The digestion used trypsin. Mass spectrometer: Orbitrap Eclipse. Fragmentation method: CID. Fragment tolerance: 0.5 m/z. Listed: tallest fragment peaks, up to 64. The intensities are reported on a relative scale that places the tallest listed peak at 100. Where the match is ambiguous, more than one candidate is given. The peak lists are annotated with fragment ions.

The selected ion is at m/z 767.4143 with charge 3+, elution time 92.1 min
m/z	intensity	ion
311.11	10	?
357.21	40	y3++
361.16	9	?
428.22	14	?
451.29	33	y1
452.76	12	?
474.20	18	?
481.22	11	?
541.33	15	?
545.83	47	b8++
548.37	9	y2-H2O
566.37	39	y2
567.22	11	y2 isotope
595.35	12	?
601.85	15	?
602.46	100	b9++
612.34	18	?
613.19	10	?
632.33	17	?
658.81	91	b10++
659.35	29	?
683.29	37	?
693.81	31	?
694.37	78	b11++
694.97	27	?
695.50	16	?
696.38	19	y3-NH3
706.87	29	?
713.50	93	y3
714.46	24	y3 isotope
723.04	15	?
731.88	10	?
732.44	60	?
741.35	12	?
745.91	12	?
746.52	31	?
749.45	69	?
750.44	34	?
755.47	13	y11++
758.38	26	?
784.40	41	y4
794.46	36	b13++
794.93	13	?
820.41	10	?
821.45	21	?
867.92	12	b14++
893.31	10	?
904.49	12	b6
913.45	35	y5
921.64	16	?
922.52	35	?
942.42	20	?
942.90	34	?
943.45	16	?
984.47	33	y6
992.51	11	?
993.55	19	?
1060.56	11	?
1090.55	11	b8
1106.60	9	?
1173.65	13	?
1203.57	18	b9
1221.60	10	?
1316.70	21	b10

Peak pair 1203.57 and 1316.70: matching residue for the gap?
Observed difference: 113.13. Matching residue: leucine or isoleucine (L/I). Residue mass: 113.08.

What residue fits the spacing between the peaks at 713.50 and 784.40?
The gap comes to 70.90. The residue that fits is alanine (A), residue mass 71.04.

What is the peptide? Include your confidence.
* [TMTpro]-AADTQIGELIAEAM[Oxidation]DK[TMTpro] 99%

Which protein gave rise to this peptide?
Chaperonin GroEL (groL, A0ABY3WTB7), residues 151 to 166 (not unique: other genes encoding it, 1).

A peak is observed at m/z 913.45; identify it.
m/z 913.45 is labelled y5, which refers to the last 5 residues (EAMDK), charge 1+.

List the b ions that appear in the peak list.
b6, b8, b9, b10, b11, b13 and b14.

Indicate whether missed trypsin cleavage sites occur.
No.